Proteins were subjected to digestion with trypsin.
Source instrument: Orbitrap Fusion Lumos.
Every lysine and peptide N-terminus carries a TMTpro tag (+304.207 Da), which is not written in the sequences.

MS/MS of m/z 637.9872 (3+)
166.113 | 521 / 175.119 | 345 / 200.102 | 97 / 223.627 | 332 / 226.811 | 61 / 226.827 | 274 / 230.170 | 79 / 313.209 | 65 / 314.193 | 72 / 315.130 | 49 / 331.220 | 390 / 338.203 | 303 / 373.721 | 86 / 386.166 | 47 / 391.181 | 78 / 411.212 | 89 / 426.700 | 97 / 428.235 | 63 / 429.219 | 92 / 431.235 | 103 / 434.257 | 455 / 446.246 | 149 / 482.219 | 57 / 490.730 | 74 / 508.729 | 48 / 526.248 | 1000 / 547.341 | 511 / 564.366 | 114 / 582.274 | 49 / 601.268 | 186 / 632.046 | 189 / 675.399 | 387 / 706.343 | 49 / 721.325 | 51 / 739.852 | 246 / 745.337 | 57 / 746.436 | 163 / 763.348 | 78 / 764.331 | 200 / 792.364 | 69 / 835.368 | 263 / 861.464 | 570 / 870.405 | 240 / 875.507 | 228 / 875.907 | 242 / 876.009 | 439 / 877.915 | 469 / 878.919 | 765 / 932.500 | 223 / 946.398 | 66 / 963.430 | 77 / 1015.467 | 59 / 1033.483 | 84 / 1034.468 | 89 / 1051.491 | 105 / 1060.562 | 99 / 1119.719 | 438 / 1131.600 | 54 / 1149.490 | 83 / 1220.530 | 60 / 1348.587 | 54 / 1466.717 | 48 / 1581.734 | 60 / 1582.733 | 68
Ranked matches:
#1 ELQADAQAYGDDRR | 0.99
Molecular formula: C73[13C]7H127N23[15N]2O29
Mass error: -0.5 ppm
Cleavages seen: 11 of 13
Neutral mass: 1910.940 Da
What each peak is:
* 526.248 = y9 2+
* 861.464 = b5
* 166.113 = y2 2+
* 547.341 = b2
* 434.257 = b1
* 331.220 = y2
* 675.399 = b3
* 175.119 = y1
* 223.627 = y3 2+
* 835.368 = y7-NH3
* 739.852 = y13 2+
* 932.500 = b6
* 764.331 = y6-NH3
* 601.268 = y5-NH3
* 746.436 = b4
* 446.246 = y3
* 1051.491 = y9
* 1060.562 = b7
* 200.102 = int QA
* 426.700 = y7 2+
* 429.219 = y3-NH3
* 1034.468 = y9-NH3
* 1033.483 = y9-H2O
* 1149.490 = y10-NH3
* 763.348 = y6-H2O
* 391.181 = y6 2+
* 963.430 = y8-NH3
* 490.730 = y8 2+
* 314.193 = y2-NH3
* 1582.733 = b12 iso1
* 313.209 = y2-H2O
* 428.235 = y3-H2O
* 1581.734 = b12
* 1220.530 = y11-NH3
* 482.219 = y8-NH3 2+
* 1348.587 = y12-NH3
* 1131.600 = b8
* 315.130 = int QAD
* 1466.717 = b11
* 386.166 = int QADA